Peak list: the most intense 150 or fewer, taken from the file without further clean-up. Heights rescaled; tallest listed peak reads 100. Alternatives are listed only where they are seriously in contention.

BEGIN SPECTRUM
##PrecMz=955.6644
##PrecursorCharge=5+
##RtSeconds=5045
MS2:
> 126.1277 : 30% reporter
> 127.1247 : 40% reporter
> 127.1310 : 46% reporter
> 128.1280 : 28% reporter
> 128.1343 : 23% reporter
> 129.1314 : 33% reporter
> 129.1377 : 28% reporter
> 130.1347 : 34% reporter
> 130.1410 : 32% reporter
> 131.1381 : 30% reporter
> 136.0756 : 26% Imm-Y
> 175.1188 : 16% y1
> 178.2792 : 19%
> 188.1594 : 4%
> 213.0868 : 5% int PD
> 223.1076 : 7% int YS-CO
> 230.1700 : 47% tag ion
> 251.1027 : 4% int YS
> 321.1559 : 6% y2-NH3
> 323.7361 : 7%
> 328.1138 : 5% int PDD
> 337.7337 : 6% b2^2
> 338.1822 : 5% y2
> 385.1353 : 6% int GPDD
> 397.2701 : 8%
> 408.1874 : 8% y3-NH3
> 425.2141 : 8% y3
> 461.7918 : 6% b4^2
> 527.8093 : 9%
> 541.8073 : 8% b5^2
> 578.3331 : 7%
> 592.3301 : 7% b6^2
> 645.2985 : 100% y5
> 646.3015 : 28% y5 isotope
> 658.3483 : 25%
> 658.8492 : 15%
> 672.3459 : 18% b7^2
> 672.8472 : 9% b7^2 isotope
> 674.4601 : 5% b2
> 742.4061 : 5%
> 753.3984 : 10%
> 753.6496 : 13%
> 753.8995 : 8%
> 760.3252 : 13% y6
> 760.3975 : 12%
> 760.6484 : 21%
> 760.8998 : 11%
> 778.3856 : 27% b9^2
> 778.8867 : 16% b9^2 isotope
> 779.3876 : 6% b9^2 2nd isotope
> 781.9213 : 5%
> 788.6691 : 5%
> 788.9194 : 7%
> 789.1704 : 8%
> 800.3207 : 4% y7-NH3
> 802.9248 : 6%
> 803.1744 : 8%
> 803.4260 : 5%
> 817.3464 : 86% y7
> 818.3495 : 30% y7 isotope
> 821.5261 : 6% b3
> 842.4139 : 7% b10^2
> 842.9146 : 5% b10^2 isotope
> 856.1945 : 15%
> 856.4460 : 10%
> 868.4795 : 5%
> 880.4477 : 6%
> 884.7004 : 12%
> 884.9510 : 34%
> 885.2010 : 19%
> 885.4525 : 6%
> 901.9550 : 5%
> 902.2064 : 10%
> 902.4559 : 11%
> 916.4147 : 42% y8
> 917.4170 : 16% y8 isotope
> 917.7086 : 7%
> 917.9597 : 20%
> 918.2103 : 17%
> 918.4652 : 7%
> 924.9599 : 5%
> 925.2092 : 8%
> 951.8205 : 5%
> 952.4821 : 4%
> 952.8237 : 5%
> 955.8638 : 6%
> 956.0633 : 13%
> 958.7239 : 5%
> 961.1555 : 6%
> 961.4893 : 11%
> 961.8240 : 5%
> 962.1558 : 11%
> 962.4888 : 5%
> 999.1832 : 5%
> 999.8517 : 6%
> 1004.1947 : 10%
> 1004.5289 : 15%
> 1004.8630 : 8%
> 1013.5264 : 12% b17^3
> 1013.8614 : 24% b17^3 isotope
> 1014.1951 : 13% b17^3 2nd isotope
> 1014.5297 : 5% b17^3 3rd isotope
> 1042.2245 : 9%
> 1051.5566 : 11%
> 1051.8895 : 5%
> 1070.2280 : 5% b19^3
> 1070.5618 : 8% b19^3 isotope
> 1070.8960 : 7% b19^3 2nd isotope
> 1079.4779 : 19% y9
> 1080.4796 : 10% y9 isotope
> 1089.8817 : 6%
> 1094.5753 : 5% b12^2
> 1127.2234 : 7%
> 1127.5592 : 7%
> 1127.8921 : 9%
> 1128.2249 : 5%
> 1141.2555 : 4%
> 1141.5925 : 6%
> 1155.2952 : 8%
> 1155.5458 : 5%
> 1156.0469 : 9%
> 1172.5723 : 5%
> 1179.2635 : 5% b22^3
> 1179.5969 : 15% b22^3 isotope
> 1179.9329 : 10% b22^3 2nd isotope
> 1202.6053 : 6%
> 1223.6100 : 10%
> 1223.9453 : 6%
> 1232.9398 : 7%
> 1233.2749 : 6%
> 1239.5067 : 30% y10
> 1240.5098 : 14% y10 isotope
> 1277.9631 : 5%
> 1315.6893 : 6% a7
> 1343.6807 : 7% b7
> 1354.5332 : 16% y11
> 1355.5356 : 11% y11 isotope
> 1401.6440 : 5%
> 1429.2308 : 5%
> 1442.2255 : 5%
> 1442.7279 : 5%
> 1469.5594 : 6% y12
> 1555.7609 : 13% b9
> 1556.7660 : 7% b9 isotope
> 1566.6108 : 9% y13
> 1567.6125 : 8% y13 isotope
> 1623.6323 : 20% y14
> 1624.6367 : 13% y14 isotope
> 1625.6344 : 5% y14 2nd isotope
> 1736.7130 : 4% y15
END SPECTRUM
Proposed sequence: (tmt)-SK(tmt)FTC(cam)TC(cam)PDQFK(tmt)GK(tmt)FC(cam)EIGPDDC(cam)YVGDGYSYR, 99%
Matched intensity: 64%
Cleavages seen: 23 of 31
Precursor neutral mass: 4773.286 Da
Residues whose order the peaks leave open: S1-K2, P8-D9, F11-K12, G13-E17, G28-Y29

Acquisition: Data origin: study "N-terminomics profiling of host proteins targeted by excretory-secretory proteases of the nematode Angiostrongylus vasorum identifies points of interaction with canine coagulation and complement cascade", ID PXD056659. The study covers Canis lupus familiaris and Angiostrongylus vasorum. Digestion protease: trypsin. How were the spectra acquired? On Orbitrap Fusion Lumos, using HCD.